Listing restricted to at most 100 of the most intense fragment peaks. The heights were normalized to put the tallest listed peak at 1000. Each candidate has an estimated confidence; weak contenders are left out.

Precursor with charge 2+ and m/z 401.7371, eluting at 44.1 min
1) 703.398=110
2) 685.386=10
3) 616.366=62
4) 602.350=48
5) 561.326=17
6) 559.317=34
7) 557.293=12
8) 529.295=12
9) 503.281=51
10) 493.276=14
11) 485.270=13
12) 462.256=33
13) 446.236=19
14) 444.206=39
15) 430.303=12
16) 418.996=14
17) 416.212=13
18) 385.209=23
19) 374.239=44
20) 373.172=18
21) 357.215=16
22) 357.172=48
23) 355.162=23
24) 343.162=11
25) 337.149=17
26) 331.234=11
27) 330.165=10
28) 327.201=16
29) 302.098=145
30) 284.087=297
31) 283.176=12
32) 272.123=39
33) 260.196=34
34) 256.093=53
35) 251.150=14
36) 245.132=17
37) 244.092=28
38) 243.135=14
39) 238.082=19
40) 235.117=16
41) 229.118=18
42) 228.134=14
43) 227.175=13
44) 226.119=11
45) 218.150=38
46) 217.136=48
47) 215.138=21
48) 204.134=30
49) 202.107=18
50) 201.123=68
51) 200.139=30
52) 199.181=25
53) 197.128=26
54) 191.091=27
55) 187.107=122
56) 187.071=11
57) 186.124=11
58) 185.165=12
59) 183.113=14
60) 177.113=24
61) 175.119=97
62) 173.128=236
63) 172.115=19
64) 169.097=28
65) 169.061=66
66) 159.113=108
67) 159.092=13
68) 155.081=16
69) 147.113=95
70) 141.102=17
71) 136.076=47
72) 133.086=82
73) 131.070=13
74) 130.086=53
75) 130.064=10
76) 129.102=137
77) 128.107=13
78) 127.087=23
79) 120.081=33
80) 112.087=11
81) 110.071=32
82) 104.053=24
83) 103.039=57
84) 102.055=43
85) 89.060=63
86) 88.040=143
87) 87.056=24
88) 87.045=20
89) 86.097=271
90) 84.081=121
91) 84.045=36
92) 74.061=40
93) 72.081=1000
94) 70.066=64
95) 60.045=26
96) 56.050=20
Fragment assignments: y1 at 147.113, y2 at 218.150, y3 at 331.234, y4 at 430.303, y6 at 602.350, b2 at 201.123, b4 at 373.172, y1-H2O at 129.102, y1-NH3 at 130.086, y2-H2O at 200.139, b2-H2O at 183.113, b4-H2O at 355.162, a1 at 60.045, a2 at 173.128, int GDV at 272.123, int IGDV at 385.209, imm. V at 72.081, imm. K-NH3 at 84.081, imm. L/I at 86.097, imm. D at 88.040
ID: SIGDVIAK
Match confidence: 0.99
Other candidates: none
PTMs: none; Calculated monoisotopic mass: 801.4596 Da; Bond coverage: 5 of 7; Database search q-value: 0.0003; Protein's organism: Segatella baroniae

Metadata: Biological source: Segatella baroniae B14. Recorded for this sample: strain: B14; material: cells; medium: M2-B. Peptides were produced with trypsin as the protease. Instrument used: Q Exactive HF. Fragmentation used: HCD.